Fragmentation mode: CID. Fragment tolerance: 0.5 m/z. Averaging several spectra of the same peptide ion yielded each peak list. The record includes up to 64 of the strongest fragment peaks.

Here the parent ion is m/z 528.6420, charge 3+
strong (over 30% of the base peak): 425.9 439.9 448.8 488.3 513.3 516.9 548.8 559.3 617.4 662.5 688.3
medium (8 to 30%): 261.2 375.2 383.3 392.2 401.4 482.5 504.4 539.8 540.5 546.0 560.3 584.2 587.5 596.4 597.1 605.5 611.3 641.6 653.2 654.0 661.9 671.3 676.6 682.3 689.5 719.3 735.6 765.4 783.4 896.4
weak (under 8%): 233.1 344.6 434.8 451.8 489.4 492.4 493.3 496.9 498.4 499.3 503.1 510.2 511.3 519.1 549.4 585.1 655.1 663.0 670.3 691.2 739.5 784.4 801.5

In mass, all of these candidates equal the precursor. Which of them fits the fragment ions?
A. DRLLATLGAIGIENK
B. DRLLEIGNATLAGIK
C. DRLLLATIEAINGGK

C
The matched b and y ions number 12 for A, 3 for B and 22 for C.

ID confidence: confident, 99%
Fragment ions: 261.2 (y3) | 344.6 (y7(2+)) | 375.2 (y4) | 383.3 (b7-H2O(2+)) | 392.2 (b7(2+) or y8-H2O(2+)) | 401.4 (y8(2+)) | 439.9 (b8-H2O(2+)) | 448.8 (b8(2+)) | 451.8 (y9(2+)) | 488.3 (y5) | 489.4 (y5+i) | 498.4 (b4) | 504.4 (b9-H2O(2+)) | 513.3 (b9(2+)) | 539.8 (b10-H2O(2+)) | 548.8 (b10(2+)) | 559.3 (y6) | 560.3 (y6+i) | 596.4 (b11-H2O(2+)) | 605.5 (b11(2+)) | 611.3 (b5) | 662.5 (b12(2+)) | 670.3 (y7-H2O) | 671.3 (y7-NH3) | 688.3 (y7) | 719.3 (b14(2+)) | 765.4 (b7-H2O) | 783.4 (b7 or y8-H2O) | 801.5 (y8) | 896.4 (b8)